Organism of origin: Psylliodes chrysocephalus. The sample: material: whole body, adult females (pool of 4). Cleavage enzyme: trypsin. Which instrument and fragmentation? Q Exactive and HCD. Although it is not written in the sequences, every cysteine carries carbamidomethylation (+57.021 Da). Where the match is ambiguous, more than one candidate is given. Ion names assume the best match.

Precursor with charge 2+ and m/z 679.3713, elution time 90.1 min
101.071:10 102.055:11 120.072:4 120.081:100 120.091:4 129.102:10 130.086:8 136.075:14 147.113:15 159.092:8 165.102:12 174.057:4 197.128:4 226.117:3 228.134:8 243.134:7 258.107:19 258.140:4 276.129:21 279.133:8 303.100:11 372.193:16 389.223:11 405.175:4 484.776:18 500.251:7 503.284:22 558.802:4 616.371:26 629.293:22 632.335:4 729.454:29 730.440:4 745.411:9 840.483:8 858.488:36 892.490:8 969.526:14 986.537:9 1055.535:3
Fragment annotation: immonium Q (101.071), immonium E (102.055), immonium F (120.081), y1-H2O (129.102), y1-NH3 (130.086), y1 (147.113), a2 (197.128), int(LN) (228.134), int(EL) (243.134), int(QE) (258.107), b3 (372.193), int(FQE) (405.175), y8-H2O 2+ (484.776), b4 (500.251), y4 (503.284), y9-NH3 2+ (558.802), y5 (616.371), b5 (629.293), y6 (729.454), y7-H2O (840.483), y7 (858.488), y8-NH3 (969.526), y8 (986.537)
First choice: (-17.03)-QLFQELLNLEK
Match probability: 0.99
Modified residues: cyclisation to pyroglutamate on the N-terminus
Formula: C63H100N14O19
Theoretical neutral mass: 1356.7289 Da
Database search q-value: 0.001
Protein: GTP-binding protein Di-Ras2 (PSYICH_LOCUS14991, A0A9P0GGF6)
Residues: 162-172
Organism: Psylliodes chrysocephalus
Measured neutral mass: 1356.728 Da